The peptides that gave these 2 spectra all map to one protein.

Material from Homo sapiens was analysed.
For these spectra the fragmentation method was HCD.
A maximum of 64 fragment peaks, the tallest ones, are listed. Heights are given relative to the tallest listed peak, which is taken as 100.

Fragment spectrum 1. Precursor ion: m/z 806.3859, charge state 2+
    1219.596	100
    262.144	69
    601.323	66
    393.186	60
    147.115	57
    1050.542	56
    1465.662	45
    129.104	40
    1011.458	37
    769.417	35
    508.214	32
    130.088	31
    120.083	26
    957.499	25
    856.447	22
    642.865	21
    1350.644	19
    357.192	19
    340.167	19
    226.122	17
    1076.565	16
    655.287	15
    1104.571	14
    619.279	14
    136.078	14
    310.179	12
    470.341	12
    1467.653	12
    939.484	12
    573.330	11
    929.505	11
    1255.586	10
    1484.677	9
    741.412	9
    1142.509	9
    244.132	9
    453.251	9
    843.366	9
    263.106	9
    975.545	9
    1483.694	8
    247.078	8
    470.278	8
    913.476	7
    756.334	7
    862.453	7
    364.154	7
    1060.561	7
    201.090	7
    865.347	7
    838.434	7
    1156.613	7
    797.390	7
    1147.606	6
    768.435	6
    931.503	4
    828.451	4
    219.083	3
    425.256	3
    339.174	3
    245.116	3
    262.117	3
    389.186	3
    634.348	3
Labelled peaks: 147.115 is y1 | 262.144 is y2 | 393.186 is y3 | 508.214 is y4 | 655.287 is y5 | 756.334 is y6 | 843.366 is y7 | 1011.458 is y9 | 1142.509 is y10 | 1255.586 is y11 | 357.192 is b4 | 470.278 is b5 | 601.323 is b6 | 769.417 is b8 | 856.447 is b9 | 957.499 is b10 | 1104.571 is b11 | 1219.596 is b12 | 1350.644 is b13 | 1465.662 is b14 | 129.104 is y1-H2O | 130.088 is y1-NH3 | 244.132 is y2-H2O | 245.116 is y2-NH3 | 340.167 is b4-NH3 | 453.251 is b5-NH3 | 838.434 is b9-H2O | 939.484 is b10-H2O | 573.330 is a6 | 828.451 is a9 | 929.505 is a10 | 1076.565 is a11 | 797.390 is p-H2O²⁺ | 219.083 is int DM-CO | 247.078 is int DM | 263.106 is int FD | 364.154 is int TFD | 619.279 is int PASTFD | 120.083 is F immonium
Putative peptide: GNGKIMPASTFDMDK (confidence 0.99)

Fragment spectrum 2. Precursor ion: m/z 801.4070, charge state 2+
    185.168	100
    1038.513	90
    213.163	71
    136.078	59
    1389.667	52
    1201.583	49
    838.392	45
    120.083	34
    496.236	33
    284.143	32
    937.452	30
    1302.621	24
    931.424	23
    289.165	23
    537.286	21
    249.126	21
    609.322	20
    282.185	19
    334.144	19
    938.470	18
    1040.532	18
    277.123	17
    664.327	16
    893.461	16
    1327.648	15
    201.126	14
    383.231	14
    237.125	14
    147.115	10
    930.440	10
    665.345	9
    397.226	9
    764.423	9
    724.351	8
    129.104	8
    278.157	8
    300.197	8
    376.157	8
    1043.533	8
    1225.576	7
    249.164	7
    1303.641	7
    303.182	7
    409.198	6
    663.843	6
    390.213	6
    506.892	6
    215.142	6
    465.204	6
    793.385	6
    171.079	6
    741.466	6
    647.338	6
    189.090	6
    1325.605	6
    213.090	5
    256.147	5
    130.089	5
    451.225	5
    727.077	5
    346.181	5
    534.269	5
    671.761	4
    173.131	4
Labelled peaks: 147.115 is y1 | 278.157 is y2 | 409.198 is y3 | 496.236 is y4 | 609.322 is y5 | 724.351 is y6 | 838.392 is y7 | 937.452 is y8 | 1038.513 is y9 | 1201.583 is y10 | 1302.621 is y11 | 1389.667 is y12 | 213.163 is b2 | 300.197 is b3 | 764.423 is b7 | 129.104 is y1-H2O | 130.089 is y1-NH3 | 282.185 is b3-H2O | 383.231 is b4-H2O | 647.338 is b6-H2O | 185.168 is a2 | 171.079 is int ST-H2O | 173.131 is int LS-CO | 189.090 is int ST | 201.126 is int LS | 136.078 is Y immonium
Putative peptide: VLSTYTVNDLSMMK (confidence 0.99)

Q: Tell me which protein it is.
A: Carnosine N-methyltransferase (CARNMT1, Q8N4J0).

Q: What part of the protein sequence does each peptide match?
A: GNGKIMPASTFDMDK (143-157), VLSTYTVNDLSMMK (382-395).

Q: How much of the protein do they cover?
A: Residue count: 29 covered of 409 total (7%).